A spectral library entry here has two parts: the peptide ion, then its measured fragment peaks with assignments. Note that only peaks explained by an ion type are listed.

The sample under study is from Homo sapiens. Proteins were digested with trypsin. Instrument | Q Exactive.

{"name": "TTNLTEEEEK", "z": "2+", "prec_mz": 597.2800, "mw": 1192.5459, "peakList": [[130.087, 4, "y1-NH3"], [175.108, 5, "a2"], [185.093, 2, "b2-H2O"], [203.103, 5, "b2"], [216.098, 1, "int. TN"], [258.145, 2, "y2-H2O"], [259.093, 1, "int. EE"], [276.156, 4, "y2"], [299.136, 6, "b3-H2O"], [317.147, 3, "b3"], [360.140, 2, "int. TEE"], [370.127, 1, "int. EEE-H2O"], [387.189, 5, "y3-H2O"], [388.137, 2, "int. EEE"], [405.199, 4, "y3"], [489.185, 2, "int. TEEE"], [516.234, 5, "y4-H2O"], [534.242, 13, "y4"], [663.284, 23, "y5"], [764.333, 95, "y6"], [877.417, 45, "y7"], [974.437, 26, "y8-NH3"], [991.461, 100, "y8"]]}
Conf.: 99%

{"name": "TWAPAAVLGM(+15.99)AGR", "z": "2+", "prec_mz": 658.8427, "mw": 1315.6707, "peakList": [[169.097, 2, "int. AP"], [240.135, 4, "int. APA"], [260.139, 6, "a2"], [288.134, 13, "b2"], [339.202, 3, "int. PAAV"], [443.236, 5, "y5-CH4SO"], [507.234, 12, "y5"], [556.322, 9, "y6-CH4SO"], [620.318, 13, "y6"], [655.388, 4, "y7-CH4SO"], [719.389, 13, "y7"], [726.424, 13, "y8-CH4SO"], [790.423, 22, "y8"], [797.460, 7, "y9-CH4SO"], [861.459, 19, "y9"], [894.516, 100, "y10-CH4SO"], [958.512, 81, "y10"], [965.552, 45, "y11-CH4SO"], [1029.549, 25, "y11"]]}
Conf.: 99%